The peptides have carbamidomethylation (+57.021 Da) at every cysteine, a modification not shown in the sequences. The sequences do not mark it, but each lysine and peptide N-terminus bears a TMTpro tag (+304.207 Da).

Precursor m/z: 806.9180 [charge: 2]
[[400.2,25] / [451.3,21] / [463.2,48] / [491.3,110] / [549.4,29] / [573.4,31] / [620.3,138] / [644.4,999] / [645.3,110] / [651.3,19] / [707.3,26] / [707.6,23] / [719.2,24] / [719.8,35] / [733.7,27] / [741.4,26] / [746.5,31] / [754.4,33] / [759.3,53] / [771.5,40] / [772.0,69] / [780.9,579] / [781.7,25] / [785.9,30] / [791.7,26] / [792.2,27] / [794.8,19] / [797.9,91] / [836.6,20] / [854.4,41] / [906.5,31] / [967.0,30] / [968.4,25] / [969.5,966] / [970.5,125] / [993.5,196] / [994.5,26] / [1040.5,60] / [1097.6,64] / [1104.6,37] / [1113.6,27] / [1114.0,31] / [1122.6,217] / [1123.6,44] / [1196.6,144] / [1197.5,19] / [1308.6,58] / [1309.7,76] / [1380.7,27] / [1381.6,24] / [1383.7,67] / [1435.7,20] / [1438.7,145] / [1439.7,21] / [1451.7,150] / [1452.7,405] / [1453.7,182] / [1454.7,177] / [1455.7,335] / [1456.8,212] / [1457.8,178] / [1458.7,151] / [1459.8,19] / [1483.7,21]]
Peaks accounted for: 644.4 (y6), 969.5 (b5), 1122.6 (y10), 993.5 (y9), 1438.7 (b10), 1196.6 (b8), 620.3 (b2), 970.5 (b5 iso1), 645.3 (y6 iso1), 491.3 (b1), 797.9 (precursor-H2O(2+)), 1309.7 (b9), 1097.6 (b7), 1040.5 (b6), 759.3 (y7), 463.2 (a1), 1123.6 (y10 iso1), 854.4 (b4), 1104.6 (y10-H2O), 906.5 (y8), 573.4 (y5), 741.4 (y7-H2O), 707.3 (b3), 994.5 (y9 iso1), 400.2 (y3-NH3), 1439.7 (b10 iso1), 1197.5 (b8 iso1)
Potential peptides:
  WESFDAGVLER (near certain, 99%)
Mods: only the fixed ones
Molecular formula: C67[13C]7H110N16[15N]2O22
Theoretical neutral mass: 1611.8218 Da
Explained intensity: 55%
Bond coverage: 10 of 10
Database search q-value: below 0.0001
Protein match: Chorismate dehydratase (mqnA, A0A291QDT4)
Taxon: Streptomyces formicae
Stretches of unproven order: none

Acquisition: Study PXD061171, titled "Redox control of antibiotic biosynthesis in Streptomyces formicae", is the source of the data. Species of origin: Streptomyces formicae. Experimental condition: material: whole-cell biomass; medium: SFM agar; time: 5 days growth. The protease here was trypsin. Acquisition details: instrument Orbitrap Eclipse, fragmentation CID. The fragment scans are low resolution (about ±0.5 m/z).